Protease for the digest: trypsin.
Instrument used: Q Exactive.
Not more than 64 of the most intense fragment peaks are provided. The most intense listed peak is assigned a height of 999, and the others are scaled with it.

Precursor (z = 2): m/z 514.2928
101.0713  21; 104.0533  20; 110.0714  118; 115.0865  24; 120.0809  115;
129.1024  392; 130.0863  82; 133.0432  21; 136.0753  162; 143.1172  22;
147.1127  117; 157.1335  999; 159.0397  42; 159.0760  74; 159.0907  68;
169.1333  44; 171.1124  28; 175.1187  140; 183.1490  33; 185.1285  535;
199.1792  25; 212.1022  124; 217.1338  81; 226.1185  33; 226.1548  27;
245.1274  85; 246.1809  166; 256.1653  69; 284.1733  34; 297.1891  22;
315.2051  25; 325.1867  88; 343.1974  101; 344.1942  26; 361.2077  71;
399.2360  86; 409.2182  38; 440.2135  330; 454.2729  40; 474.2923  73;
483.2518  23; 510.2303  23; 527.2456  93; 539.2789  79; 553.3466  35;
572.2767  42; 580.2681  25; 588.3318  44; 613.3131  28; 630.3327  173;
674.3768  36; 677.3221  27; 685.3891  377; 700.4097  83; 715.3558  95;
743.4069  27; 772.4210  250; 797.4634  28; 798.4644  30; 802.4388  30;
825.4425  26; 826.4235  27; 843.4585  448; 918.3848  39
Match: ALASPNLDVK (99%)
Molecular formula: C45H78N12O15; Precursor mass error: +0.1 ppm; Explained intensity: 67%; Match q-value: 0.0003; Order not fixed by the main ion series: A1-L2
Labelled peaks: 129.10 = y1-H2O, 130.09 = y1-NH3, 147.11 = y1, 157.13 = a2, 159.08 = int. AS, 185.13 = b2, 212.10 = int. PN, 246.18 = y2, 256.17 = b3, 315.21 = a4, 325.19 = b4-H2O, 343.20 = b4, 361.21 = y3, 440.21 = int. PNLD, 474.29 = y4, 539.28 = int. PNLDV, 588.33 = y5, 685.39 = y6, 772.42 = y7, 825.44 = y8-H2O, 826.42 = y8-NH3, 843.46 = y8